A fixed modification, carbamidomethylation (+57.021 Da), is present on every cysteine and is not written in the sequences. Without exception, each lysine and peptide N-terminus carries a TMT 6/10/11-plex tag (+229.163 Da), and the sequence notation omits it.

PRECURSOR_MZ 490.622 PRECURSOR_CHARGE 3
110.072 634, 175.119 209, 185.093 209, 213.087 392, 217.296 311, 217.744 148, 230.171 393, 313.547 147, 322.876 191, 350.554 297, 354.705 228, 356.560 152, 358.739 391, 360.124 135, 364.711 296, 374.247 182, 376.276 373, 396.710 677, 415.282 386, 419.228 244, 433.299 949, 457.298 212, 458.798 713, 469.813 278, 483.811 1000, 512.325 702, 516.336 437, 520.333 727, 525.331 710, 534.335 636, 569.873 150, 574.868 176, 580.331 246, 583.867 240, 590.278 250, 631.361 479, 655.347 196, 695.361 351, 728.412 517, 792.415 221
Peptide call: NLHNEISGK, secure, 99%
Calculated monoisotopic mass: 1468.8404 Da
Intensity explained: 25%
Bond coverage: 6 of 8
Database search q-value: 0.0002
Protein: Desmoplakin (Dsp, F1LMV6)
Protein positions: 939-947
Species: Rattus norvegicus
Residues the ladder does not order: N1-L2, H3-N4
Ions assigned: 110.072: H immonium, 230.171: tag ion, 354.705: b4^2, 376.276: y1, 419.228: b5^2, 433.299: y2, 457.298: b2, 520.333: y3

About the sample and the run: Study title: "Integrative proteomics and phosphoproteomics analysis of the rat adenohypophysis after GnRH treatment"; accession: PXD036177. The sample comes from Rattus norvegicus. The sample: material: adenohypophysis; multiplexed conditions: negative control and GnRH (gonadorelin) treated. The protease used was trypsin. Measured on Q Exactive HF (HCD).